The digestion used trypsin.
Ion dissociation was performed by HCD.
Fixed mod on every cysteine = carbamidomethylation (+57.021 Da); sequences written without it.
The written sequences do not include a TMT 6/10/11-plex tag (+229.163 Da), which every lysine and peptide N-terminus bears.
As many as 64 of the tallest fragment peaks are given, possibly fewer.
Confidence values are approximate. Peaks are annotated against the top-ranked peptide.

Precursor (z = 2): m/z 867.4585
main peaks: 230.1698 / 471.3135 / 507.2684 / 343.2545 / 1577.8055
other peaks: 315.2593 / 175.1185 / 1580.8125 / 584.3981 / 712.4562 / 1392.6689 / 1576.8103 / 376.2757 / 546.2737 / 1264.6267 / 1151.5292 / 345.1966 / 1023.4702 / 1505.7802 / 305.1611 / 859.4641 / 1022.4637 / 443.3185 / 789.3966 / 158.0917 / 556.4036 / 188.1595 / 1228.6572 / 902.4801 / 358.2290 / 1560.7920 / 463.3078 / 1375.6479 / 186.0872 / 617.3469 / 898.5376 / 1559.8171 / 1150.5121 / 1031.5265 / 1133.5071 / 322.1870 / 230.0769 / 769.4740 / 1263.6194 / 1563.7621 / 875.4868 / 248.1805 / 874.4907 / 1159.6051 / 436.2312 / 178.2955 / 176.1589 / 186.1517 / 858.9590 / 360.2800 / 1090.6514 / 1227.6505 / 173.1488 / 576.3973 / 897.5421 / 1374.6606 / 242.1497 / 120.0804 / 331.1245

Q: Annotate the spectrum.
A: whole tag = 230.17 | b2 = 471.31 | y4 = 507.27 | b1 = 343.25 | a1 = 315.26 | y1 = 175.12 | b3 = 584.40 | b4 = 712.46 | y9 isotope = 1023.47 | y2-NH3 = 305.16 | y9 = 1022.46 | a2 = 443.32 | y1-NH3 = 158.09 | a3 = 556.40 | int. QG = 186.09 | b12 = 1559.82 | y10 = 1150.51 | y10-NH3 = 1133.51 | y2 = 322.19 | int. ND = 230.08 | b5 = 769.47 | y11 = 1263.62 | y3 = 436.23 | precursor-NH3 2+ = 858.96 | b9 = 1227.65 | b6 = 897.54 | y12-NH3 = 1374.66 | int. QI = 242.15 | imm(F) = 120.08 | int. TND = 331.12

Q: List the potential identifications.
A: LQIQGQTNDANFR, 0.99

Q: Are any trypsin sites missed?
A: The peptide contains none.

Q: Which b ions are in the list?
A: b1, b2, b3, b4, b5, b6, b9 and b12.